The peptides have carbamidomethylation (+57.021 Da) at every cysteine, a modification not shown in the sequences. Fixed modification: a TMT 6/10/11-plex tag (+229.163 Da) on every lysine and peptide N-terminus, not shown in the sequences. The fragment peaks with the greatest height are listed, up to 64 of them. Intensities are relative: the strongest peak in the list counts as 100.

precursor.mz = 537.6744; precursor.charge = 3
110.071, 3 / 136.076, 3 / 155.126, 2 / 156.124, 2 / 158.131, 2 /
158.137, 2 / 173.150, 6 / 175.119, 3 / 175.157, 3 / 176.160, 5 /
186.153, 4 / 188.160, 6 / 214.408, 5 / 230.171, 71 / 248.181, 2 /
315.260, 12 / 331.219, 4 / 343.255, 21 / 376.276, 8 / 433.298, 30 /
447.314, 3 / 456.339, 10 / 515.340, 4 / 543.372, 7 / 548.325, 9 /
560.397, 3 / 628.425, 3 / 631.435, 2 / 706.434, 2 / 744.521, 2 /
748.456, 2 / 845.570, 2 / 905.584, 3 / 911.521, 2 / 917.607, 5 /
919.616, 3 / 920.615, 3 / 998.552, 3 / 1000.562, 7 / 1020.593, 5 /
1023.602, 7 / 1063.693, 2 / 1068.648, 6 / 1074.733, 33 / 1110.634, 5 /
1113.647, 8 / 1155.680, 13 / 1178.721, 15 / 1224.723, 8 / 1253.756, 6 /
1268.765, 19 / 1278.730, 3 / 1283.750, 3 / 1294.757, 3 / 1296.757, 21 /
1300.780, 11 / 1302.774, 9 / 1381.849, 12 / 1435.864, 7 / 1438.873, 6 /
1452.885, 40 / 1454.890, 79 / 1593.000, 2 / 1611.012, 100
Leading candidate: LLSYKDGK
Certainty: 99%
Close rivals: none in contention
Modified residues: only the fixed ones
Elemental formula: C66[13C]12H130N13[15N]3O19
Theoretical neutral mass: 1610.0012 Da
Error: +0.1 ppm
Explained intensity: 48%
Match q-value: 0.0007
Protein: Nucleolar protein 14 (NOP14, P78316)
Organism: Homo sapiens
Stretches of unproven order: none
Annotation: 136.08 is Y immonium, 230.17 is cleaved tag, 315.26 is a1, 343.26 is b1, 376.28 is y1, 433.30 is y2, 456.34 is b2, 543.37 is b3, 548.33 is y3, 706.43 is b4, 905.58 is y4, 1063.69 is b5, 1068.65 is y5, 1155.68 is y6, 1178.72 is b6, 1268.77 is y7, 1611.01 is prec

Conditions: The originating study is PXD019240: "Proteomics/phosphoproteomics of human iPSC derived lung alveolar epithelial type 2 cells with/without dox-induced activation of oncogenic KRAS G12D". The sample under study is from Homo sapiens. The digesting enzyme was trypsin. Acquisition was done on Q Exactive HF-X. The software merged each recognised isotope cluster into one peak at charge 1.